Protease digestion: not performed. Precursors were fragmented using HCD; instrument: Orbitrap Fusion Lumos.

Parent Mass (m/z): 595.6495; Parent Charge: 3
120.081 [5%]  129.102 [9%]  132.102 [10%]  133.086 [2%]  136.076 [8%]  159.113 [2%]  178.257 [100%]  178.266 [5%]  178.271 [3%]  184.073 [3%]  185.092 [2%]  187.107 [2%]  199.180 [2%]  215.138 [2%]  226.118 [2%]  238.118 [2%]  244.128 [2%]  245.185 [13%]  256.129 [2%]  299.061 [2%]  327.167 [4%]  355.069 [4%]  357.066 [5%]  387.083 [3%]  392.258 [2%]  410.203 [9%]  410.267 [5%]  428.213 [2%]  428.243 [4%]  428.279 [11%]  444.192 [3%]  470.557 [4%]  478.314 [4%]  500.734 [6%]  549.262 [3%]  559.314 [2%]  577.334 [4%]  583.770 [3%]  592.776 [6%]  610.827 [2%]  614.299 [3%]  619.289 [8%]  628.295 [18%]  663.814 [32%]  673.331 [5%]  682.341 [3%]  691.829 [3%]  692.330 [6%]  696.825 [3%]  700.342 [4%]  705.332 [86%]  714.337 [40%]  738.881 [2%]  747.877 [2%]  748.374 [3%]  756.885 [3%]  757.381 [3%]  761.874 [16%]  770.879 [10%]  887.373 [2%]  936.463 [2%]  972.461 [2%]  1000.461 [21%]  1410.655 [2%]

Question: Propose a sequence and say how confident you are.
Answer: ASSHRNSM(+15.99)IPSAATLII, very strong, 99%

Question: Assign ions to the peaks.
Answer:
b14-H2O++ 705.332
b14++ 714.337
b13++ 663.814
b9 1000.461
b12++ 628.295
b15-H2O++ 761.874
y2 245.185
b15++ 770.879
y1 132.102
b12-H2O++ 619.289
b11++ 592.776
b9++ 500.734
int PSAA 327.167
b11-H2O++ 583.770
b10++ 549.262
b8++ 444.192
int PSAAT 428.213
int TL 215.138
a9 972.461
b9-CH4SO 936.463
b8 887.373
int PSA 256.129
int AAT-H2O 226.118
int PS 185.092
int PSA-H2O 238.118
int AAT 244.128

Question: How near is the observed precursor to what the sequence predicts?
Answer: A theoretical m/z of 595.6490 puts the error at +0.9 ppm.

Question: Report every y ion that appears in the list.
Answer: y1 and y2.

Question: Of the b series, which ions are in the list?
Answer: b8, b9, b10, b11, b12, b13, b14 and b15.

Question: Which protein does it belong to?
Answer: Calsyntenin-3 (CLSTN3, Q9BQT9), residues 836 to 852.